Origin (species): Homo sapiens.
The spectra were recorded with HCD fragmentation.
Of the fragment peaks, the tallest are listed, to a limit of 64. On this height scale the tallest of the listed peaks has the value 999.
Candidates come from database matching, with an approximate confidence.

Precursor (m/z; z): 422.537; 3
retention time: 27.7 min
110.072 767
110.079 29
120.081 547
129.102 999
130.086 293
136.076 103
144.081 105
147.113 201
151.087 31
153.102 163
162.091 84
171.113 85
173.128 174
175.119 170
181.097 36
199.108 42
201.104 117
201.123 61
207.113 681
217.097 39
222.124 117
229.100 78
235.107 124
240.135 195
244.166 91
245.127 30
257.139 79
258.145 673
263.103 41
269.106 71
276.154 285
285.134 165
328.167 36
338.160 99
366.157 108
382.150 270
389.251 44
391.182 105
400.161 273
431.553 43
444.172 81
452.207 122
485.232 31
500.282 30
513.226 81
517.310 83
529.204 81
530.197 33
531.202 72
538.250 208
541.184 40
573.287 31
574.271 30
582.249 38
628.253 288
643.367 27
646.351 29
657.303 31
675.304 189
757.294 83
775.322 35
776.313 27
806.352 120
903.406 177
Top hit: KSFPMHFDEK
ID confidence: 99%
Formula: C58H84N14O16S
Matched intensity: 76%
Backbone bonds with an ion: 7 of 9
Protein: ERO1-like protein beta (ERO1B, Q86YB8)
Measured neutral mass: 1264.589 Da
Residues the ladder does not order: K1-F3
What each peak is:
110.072 767 H immonium
110.079 29 ?
120.081 547 F immonium
129.102 999 y1-H2O
130.086 293 y1-NH3
136.076 103 ?
144.081 105 ?
147.113 201 y1
151.087 31 ?
153.102 163 ?
162.091 84 ?
171.113 85 ?
173.128 174 ?
175.119 170 ?
181.097 36 ?
199.108 42 b2-NH3
201.104 117 internal-PM-CO
201.123 61 ?
207.113 681 internal-SF-CO
217.097 39 internal-SF-H2O
222.124 117 ?
229.100 78 internal-PM
235.107 124 internal-SF
240.135 195 ?
244.166 91 ?
245.127 30 internal-FP
257.139 79 internal-HF-CO
258.145 673 y2-H2O
263.103 41 internal-FD
269.106 71 internal-MH
276.154 285 y2
285.134 165 internal-HF
328.167 36 ?
338.160 99 y5²⁺
366.157 108 internal-PMH
382.150 270 ?
389.251 44 ?
391.182 105 y3
400.161 273 internal-HFD
431.553 43 ?
444.172 81 ?
452.207 122 y7²⁺
485.232 31 ?
500.282 30 ?
513.226 81 internal-FPMH
517.310 83 ?
529.204 81 internal-HFDE
530.197 33 ?
531.202 72 internal-MHFD
538.250 208 y4
541.184 40 ?
573.287 31 b5-H2O
574.271 30 b5-NH3
582.249 38 ?
628.253 288 internal-PMHFD
643.367 27 ?
646.351 29 ?
657.303 31 y5-H2O
675.304 189 y5
757.294 83 internal-PMHFDE
775.322 35 ?
776.313 27 ?
806.352 120 y6
903.406 177 y7